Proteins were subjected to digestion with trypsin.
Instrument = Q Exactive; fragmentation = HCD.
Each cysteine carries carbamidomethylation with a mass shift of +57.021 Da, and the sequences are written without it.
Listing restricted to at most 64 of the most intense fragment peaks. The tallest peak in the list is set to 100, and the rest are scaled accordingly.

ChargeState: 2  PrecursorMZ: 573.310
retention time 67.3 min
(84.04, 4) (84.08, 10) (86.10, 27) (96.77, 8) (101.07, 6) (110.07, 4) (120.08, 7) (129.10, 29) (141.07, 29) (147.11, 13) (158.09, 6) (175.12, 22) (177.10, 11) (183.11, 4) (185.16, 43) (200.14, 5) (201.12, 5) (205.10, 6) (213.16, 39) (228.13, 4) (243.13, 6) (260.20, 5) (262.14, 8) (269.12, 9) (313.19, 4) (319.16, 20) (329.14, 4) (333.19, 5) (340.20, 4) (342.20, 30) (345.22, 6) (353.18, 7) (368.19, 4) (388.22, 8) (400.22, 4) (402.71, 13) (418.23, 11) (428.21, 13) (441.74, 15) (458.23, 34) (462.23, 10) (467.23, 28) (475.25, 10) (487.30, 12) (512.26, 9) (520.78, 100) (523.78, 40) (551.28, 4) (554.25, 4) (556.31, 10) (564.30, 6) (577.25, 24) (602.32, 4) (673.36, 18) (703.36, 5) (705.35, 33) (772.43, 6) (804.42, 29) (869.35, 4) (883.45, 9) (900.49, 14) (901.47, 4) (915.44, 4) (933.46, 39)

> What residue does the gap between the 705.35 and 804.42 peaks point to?
Difference 99.07, in line with valine (V) (residue mass 99.07).

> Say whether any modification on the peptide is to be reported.
The answer is no.

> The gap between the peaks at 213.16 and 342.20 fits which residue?
The two peaks differ by 129.04; this matches glutamate (E), residue mass 129.04.

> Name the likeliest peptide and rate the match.
VLEVKDEASR
Assignment confidence: 99%

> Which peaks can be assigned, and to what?
a2 = 185.16 | y9^2 = 523.78 | b2 = 213.16 | y8 = 933.46 | y8-18^2 = 458.23 | y6 = 705.35 | b3 = 342.20 | y7 = 804.42 | y8^2 = 467.23 | imm L/I = 86.10 | y5 = 577.25 | y1 = 175.12 | y7^2 = 402.71 | y4 = 462.23 | imm K-17 = 84.08 | y6^2 = 353.18 | prec-18^2 = 564.30 | int(LE) = 243.13 | y1-17 = 158.09 | y3 = 333.19 | imm E-18 = 84.04

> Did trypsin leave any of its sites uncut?
Missed after K5; count 1.

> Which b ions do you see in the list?
b2 and b3.